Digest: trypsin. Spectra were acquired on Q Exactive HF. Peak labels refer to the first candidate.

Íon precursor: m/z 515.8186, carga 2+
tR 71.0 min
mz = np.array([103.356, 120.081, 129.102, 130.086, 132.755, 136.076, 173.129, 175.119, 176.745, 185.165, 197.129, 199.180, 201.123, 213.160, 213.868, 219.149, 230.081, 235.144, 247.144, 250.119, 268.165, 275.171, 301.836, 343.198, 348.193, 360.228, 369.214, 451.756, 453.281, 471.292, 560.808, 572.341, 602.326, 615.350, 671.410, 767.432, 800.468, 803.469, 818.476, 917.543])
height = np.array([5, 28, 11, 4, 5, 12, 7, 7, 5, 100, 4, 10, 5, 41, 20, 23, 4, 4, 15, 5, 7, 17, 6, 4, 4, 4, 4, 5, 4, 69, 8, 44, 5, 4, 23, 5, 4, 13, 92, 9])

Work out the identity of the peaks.
Imm-F = 120.08 | y1-H2O = 129.10 | y1-NH3 = 130.09 | int(VT-CO) = 173.13 | a2 = 185.17 | int(PV) = 197.13 | int(VT) = 201.12 | b2 = 213.16 | int(VF-CO) = 219.15 | int(VF) = 247.14 | int(PVA) = 268.17 | y3 = 275.17 | int(FVT) = 348.19 | b3 = 360.23 | int(TPVA) = 369.21 | y5 = 471.29 | y6 = 572.34 | y7 = 671.41 | y8-H2O = 800.47 | y8 = 818.48 | y9 = 917.54

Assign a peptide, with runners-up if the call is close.
IVFVTPVAGK
Estimated confidence: very high, 99%